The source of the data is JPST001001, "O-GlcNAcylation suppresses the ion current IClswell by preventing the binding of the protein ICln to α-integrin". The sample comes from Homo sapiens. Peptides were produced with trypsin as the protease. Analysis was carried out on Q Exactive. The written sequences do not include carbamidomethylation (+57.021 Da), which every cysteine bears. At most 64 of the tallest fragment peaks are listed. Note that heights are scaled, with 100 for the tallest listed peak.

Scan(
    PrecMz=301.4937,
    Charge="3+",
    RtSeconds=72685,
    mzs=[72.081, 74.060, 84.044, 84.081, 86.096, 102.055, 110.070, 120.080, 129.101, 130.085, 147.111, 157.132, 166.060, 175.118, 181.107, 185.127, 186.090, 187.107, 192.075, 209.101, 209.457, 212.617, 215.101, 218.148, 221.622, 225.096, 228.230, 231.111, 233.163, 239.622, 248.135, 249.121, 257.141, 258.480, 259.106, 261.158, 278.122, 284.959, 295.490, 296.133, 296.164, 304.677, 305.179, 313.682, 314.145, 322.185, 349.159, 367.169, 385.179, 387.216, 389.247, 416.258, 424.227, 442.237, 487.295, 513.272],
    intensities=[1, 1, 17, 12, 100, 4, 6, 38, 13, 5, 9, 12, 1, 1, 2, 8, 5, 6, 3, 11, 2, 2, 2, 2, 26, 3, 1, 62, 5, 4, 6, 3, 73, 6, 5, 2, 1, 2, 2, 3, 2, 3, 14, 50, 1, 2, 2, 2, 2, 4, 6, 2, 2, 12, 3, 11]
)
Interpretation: EFLAHSAK
Confidence: 0.99
Other possibilities: none in contention
Modifications: none; Elemental formula: C41H63N11O12; Matched intensity: 82%; Cleavages seen: 7 of 7
Fragment ions: y1(2+) = 74.060, imm. E-18 = 84.044, imm. K-17 = 84.081, imm. L/I = 86.096, a1 = 102.055, imm. H = 110.070, imm. F = 120.080, y1-18 = 129.101, y1-17 = 130.085, y1 = 147.111, internal LA-28 = 157.132, internal AH-28 = 181.107, internal LA = 185.127, internal AH = 209.101, y6(3+) = 209.457, y4-18(2+) = 212.617, y2 = 218.148, y4(2+) = 221.622, internal HS = 225.096, internal FL-28 = 233.163, y5-18(2+) = 248.135, a2 = 249.121, y5(2+) = 257.141, y7(3+) = 258.480, b2-18 = 259.106, internal FL = 261.158, internal AHS-18 = 278.122, parent-18(3+) = 295.490, internal AHS = 296.133, y6-18(2+) = 304.677, y3 = 305.179, y6(2+) = 313.682, internal LAH = 322.185, internal AHSA = 367.169, y7(2+) = 387.216, y4-18 = 424.227, y4 = 442.237, y5 = 513.272